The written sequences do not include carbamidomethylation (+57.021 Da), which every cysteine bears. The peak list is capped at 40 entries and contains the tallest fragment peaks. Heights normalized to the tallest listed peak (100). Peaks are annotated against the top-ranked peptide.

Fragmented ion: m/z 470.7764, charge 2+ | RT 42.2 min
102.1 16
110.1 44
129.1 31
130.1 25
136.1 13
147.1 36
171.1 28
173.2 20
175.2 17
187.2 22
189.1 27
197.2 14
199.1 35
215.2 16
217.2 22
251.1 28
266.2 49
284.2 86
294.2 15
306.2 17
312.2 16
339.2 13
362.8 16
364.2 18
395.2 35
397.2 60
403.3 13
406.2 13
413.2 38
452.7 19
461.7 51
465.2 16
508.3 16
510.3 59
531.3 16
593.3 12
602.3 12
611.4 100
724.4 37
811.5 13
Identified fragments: 147.1 -> y1 +K; 284.2 -> y2 +H; 397.2 -> y3 +L; 510.3 -> y4 +L; 611.4 -> y5 +T; 306.2 -> y5^2; 724.4 -> y6 +L; 362.8 -> y6^2; 811.5 -> y7 +S; 406.2 -> y7^2; 217.2 -> b2 +ES; 129.1 -> y1-H2O; 266.2 -> y2-H2O; 593.3 -> y5-H2O; 199.1 -> b2-H2O; 312.2 -> b3-H2O; 413.2 -> b4-H2O; 102.1 -> a1; 189.1 -> a2; 461.7 -> p-H2O^2; 110.1 -> immonium H
Potential peptides:
  ESLTLLHK 0.99
PTMs: none | Monoisotopic mass: 939.5389 Da | Error: -0.7 ppm | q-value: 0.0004 | Organism: Salmonella phage | Order not fixed by the main ion series: none

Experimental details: This sample is of Salmonella phage SPN3US origin. The protein sample was treated with trypsin for digestion. Measured on Orbitrap Fusion Lumos. Expect fragment mass errors of up to 0.5 m/z.